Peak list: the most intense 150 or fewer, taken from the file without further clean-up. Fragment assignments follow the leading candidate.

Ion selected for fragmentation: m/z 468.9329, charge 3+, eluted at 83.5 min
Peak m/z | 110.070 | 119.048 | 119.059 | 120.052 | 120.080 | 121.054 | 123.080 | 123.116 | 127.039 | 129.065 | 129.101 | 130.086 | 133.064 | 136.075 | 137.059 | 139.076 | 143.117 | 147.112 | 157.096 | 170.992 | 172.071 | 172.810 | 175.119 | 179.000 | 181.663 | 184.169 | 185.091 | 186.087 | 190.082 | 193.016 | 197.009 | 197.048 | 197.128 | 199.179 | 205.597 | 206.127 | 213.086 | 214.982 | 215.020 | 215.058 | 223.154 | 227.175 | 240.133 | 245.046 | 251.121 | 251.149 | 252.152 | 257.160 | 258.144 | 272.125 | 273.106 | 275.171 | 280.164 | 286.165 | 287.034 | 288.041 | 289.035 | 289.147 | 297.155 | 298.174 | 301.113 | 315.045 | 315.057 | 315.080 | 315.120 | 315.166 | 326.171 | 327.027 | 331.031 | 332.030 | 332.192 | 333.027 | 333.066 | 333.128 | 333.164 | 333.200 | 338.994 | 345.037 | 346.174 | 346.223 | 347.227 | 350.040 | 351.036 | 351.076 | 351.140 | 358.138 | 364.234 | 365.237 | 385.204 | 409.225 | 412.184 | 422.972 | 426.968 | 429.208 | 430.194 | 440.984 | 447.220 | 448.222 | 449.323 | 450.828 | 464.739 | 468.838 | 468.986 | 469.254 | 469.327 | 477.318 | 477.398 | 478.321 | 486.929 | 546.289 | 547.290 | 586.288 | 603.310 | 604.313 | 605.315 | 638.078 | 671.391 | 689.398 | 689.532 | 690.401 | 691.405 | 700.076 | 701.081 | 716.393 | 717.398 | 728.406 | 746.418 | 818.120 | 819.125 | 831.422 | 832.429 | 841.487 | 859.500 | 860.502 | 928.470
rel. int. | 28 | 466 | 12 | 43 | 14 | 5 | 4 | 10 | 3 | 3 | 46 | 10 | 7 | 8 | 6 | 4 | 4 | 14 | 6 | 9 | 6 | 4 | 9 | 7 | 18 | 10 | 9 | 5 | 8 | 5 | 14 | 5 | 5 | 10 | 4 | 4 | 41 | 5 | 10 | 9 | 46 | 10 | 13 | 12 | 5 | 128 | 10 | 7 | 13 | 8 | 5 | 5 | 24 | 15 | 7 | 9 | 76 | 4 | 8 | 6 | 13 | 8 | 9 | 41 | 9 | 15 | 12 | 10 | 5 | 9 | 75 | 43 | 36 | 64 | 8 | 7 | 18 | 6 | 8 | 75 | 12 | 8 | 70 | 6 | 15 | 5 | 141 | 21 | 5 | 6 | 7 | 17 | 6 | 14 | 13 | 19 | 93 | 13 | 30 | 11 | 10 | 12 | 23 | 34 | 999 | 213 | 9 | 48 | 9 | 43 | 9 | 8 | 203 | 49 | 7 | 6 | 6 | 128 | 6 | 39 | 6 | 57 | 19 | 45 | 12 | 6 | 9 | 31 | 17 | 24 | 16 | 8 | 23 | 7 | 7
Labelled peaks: 147.11 y1 +K | 275.17 y2 +Q | 332.19 y3 +G | 447.22 y4 +D | 546.29 y5 +V | 603.31 y6 +G | 716.39 y7 +L | 831.42 y8 +D | 928.47 y9 +P | 464.74 y9 2+ | 251.15 b2 +HL | 364.23 b3 +I | 477.32 b4 +I | 689.40 b6 +PD | 859.50 b8 +LG | 129.10 y1-H2O | 130.09 y1-NH3 | 257.16 y2-H2O | 258.14 y2-NH3 | 315.17 y3-NH3 | 429.21 y4-H2O | 430.19 y4-NH3 | 586.29 y6-NH3 | 346.22 b3-H2O | 671.39 b6-H2O | 841.49 b8-H2O | 223.15 a2 | 449.32 a4 | 157.10 internal GV | 185.09 internal PD-CO | 186.09 internal GQ | 199.18 internal LI-CO | 213.09 internal PD | 227.18 internal LI | 272.13 internal GVD | 301.11 internal DGQ | 326.17 internal IPD | 110.07 immonium H | 252.15 b2 isotope | 347.23 b3-H2O isotope | 365.24 b3 isotope | 448.22 y4 isotope | 478.32 b4 isotope | 547.29 y5 isotope | 604.31 y6 isotope | 605.32 y6 2nd isotope | 690.40 b6 isotope | 691.41 b6 2nd isotope | 717.40 y7 isotope | 832.43 y8 isotope | 860.50 b8 isotope
Plausible peptides:
- HLIIPDLGVDGQK [99%]
Precursor error: -0.3 ppm
Share of listed intensity explained: 41%
From protein: Probable adenylyltransferase/sulfurtransferase MoeZ (moeZ, P9WMN7)
Protein positions: 26-38
Species: Mycobacterium tuberculosis
Measured neutral mass: 1403.777 Da
Stretches of unproven order: H1-L2

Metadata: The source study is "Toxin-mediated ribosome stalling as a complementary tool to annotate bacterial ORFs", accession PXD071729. The sample comes from Mycobacterium tuberculosis H37Rv. Peptides were produced with trypsin as the protease. Instrument used: Orbitrap Eclipse.